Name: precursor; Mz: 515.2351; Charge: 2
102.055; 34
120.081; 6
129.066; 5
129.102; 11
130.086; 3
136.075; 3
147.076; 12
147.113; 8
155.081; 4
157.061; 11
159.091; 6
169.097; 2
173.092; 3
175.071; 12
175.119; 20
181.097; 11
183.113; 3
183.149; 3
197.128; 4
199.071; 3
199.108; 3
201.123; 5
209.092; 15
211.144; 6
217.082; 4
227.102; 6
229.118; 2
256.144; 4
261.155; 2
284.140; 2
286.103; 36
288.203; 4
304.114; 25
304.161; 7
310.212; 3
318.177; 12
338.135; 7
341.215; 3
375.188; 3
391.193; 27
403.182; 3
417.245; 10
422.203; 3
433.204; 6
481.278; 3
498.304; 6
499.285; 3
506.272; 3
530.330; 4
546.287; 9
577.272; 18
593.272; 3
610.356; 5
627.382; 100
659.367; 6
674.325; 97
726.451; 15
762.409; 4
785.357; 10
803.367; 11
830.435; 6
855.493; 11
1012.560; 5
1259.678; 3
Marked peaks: y1 +R (175.119), y2 +E (304.161), y3 +S (391.193), y4 +W (577.272), y5 +P (674.325), y6 +E (803.367), b2 +EP (227.102), y6-H2O (785.357), b2-H2O (209.092), b3-H2O (338.135), a1 (102.055), a2 (199.108), W immonium (159.091)
Interpretation: EPEPWSER (99%)
Mods: none | Monoisotopic mass: 1028.4563 Da | Matched intensity: 38% | Bond coverage: 6 of 7 | Measured neutral mass: 1028.456 Da | Order not shown by the fragments: E1-P2

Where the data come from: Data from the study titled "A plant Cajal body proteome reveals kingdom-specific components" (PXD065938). Taxon: Nicotiana benthamiana. Experimental condition: material: leaf nuclear fractions and isolated Cajal bodies; extract: fluorescence-activated sorted nuclei and particles, crosslink reversed; method: label-free, Orbitrap Exploris 480, top20 HCD; pooled peak list. The enzyme used for digestion was trypsin. Fragment m/z values are singly charged equivalents where a charge could be assigned, and as recorded otherwise.